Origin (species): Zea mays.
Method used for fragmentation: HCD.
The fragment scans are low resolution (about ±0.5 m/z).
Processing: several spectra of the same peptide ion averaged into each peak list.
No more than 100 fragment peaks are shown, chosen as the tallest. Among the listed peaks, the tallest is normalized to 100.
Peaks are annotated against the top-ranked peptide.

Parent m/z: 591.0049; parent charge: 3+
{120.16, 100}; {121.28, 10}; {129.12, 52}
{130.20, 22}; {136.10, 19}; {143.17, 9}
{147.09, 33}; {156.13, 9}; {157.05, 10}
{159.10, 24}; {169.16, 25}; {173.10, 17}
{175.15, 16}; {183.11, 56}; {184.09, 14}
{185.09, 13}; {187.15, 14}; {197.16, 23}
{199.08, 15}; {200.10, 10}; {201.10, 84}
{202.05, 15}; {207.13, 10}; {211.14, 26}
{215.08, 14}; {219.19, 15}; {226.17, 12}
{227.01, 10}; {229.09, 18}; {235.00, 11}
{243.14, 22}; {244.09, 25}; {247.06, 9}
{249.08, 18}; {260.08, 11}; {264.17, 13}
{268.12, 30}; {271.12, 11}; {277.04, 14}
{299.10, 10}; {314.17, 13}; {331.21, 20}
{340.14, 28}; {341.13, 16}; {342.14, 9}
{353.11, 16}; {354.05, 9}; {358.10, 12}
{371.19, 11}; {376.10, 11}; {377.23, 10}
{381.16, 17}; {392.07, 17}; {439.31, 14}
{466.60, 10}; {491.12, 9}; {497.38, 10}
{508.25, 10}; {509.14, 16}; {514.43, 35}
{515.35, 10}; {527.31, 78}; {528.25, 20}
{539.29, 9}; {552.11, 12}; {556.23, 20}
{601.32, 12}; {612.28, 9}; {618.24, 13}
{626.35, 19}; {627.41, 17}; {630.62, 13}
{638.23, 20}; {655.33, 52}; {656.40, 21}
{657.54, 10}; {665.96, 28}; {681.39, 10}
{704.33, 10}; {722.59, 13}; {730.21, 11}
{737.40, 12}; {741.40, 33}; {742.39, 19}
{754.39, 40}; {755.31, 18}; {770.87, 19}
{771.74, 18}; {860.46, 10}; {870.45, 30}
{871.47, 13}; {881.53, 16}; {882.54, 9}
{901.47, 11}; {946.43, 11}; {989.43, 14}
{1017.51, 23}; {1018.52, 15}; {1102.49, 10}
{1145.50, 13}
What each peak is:
* 147.09 = y1 +K
* 260.08 = y2 +L
* 331.21 = y3 +A
* 527.31 = y5 +PV
* 626.35 = y6 +V
* 741.40 = y7 +D
* 870.45 = y8 +E
* 1017.51 = y9 +F
* 509.14 = y9 2+
* 371.19 = b3 +KEL
* 556.23 = b5 +QG
* 655.33 = b6 +V
* 754.39 = b7 +V
* 901.47 = b8 +F
* 1145.50 = b10 +ED
* 129.12 = y1-H2O
* 243.14 = y2-NH3
* 737.40 = b7-NH3
* 314.17 = y3-NH3 or y6 2+
* 120.16 = F immonium
* 528.25 = y5 iso1
* 656.40 = b6 iso1
* 742.39 = y7 iso1
* 755.31 = b7 iso1
* 871.47 = y8 iso1
* 1018.52 = y9 iso1
Interpretation: KELQGVVFEDVPVALK
Match probability: 99%
Elemental formula: C82H135N19O24 | Matched intensity: 38% | Organism: Zea mays | Order not shown by the fragments: K1-L3, Q4-G5, P12-V13